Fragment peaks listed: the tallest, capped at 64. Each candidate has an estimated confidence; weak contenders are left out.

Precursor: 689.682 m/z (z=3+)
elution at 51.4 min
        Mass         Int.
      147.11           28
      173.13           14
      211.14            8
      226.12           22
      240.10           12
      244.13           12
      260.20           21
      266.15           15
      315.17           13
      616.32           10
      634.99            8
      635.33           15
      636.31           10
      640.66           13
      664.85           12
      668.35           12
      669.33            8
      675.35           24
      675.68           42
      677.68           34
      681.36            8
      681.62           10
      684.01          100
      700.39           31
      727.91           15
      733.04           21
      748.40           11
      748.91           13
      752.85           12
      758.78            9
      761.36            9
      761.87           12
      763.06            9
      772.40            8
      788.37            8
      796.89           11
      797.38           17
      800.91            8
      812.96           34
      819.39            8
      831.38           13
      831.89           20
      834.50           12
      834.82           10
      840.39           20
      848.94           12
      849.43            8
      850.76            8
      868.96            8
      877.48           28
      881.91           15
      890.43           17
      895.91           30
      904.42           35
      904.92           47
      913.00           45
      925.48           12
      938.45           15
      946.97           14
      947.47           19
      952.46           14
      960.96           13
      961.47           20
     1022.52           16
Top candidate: (carb)-NREELGFRPEYSASQLK - confident, 99%
Formula: C89H139N27O30
Theoretical neutral mass: 2066.0181 Da
Matched intensity: 44%
Precursor neutral mass: 2066.024 Da
What each peak is: parent-NH3³⁺ 684.01, b15²⁺ 13C 904.92, b15²⁺ 904.42, b15-NH3²⁺ 895.91, y1 147.11, y2 260.20, b14²⁺ 840.39, b16²⁺ 13C 961.47, b14-NH3²⁺ 831.89, y16-NH3²⁺ 13C 947.47, y9 1022.52, b16-NH3²⁺ 952.46, y16-NH3²⁺ 946.97, b14-H2O²⁺ 831.38, b16²⁺ 960.96, b12-NH3²⁺ 752.85, y8 925.48, b12²⁺ 13C 761.87, b13²⁺ 796.89, y13²⁺ 748.40, y6-NH3 616.32, b10²⁺ 636.31, b12²⁺ 761.36, b13-NH3²⁺ 788.37

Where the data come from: Species sampled: Homo sapiens. The digestion used trypsin. Peptides were fragmented with HCD.